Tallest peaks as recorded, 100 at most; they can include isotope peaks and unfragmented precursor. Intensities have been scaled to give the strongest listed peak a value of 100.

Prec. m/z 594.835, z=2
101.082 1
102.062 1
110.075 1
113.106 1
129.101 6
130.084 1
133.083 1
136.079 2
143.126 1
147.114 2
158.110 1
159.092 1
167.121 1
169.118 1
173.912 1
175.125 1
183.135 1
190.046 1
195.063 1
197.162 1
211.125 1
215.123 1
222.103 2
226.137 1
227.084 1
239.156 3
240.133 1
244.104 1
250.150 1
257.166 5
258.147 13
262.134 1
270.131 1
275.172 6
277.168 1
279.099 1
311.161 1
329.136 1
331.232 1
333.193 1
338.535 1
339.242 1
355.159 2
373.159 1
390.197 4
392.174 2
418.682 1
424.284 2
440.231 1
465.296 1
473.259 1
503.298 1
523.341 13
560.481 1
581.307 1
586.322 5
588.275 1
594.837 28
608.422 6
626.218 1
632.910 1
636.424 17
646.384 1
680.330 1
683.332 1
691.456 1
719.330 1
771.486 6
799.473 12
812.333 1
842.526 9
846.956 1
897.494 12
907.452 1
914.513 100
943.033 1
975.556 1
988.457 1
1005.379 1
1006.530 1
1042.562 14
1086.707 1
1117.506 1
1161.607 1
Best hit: RGPLVIYDQK
Match probability: 0.99
Not ruled out: none close
Mods: none
Theoretical neutral mass: 1187.6663 Da
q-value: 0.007
Stretches of unproven order: R1-G2, P3-V5
Marked peaks: 130.08 (y1-NH3), 136.08 (Imm-Y), 147.11 (y1), 258.15 (y2-NH3), 275.17 (y2), 279.10 (internal-YD), 390.20 (y3), 523.34 (b5), 586.32 (precursor-NH3^2), 636.42 (b6), 771.49 (a7), 799.47 (b7), 897.49 (b8-NH3), 914.51 (b8), 975.56 (y8), 1042.56 (b9)

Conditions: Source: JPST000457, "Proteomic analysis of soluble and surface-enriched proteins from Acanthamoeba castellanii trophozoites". Conditions of this sample: organism: Acanthamoeba castellanii; material: trophozoite cells; method: SDS-PAGE gel bands, nanoESI LC-MS/MS. The protein sample was treated with trypsin for digestion.